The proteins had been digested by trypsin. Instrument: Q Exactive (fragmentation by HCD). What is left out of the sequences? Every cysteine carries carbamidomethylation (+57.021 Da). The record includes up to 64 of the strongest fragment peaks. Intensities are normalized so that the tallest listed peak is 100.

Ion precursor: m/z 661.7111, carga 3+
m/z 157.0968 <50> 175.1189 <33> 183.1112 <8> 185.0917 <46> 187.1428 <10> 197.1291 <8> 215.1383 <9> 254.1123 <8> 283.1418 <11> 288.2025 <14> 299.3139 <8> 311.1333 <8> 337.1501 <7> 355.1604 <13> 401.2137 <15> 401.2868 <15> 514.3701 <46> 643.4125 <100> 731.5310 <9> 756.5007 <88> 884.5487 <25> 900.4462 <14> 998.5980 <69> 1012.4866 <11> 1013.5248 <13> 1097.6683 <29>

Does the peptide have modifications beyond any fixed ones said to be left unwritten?
Yes, record a diglycine remnant of ubiquitin on K8.

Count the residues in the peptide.
17 residues long.

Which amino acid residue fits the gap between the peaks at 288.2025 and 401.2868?
With a residue mass of 113.0841, leucine or isoleucine (L/I) matches the gap of 113.0843.

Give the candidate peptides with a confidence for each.
1. SPSTLTGK[+114.0429]VNQLELILR 99%

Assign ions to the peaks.
a(2) at 157.10, y(1) at 175.12, b(2) at 185.09, internal-TL-CO at 187.14, internal-TL-H2O at 197.13, internal-TL at 215.14, b(3)-H2O at 254.11, y(2) at 288.20, b(4)-H2O at 355.16, internal-TGK[+114.0429] at 401.21, y(3) at 401.29, y(4) at 514.37, y(5) at 643.41, y(6) at 756.50, y(7) at 884.55, y(8) at 998.60, y(9) at 1097.67

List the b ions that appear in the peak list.
b2.

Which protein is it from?
Signal-induced proliferation-associated 1-like protein 2 (Sipa1l2, Q80TE4), residues 1650 to 1666.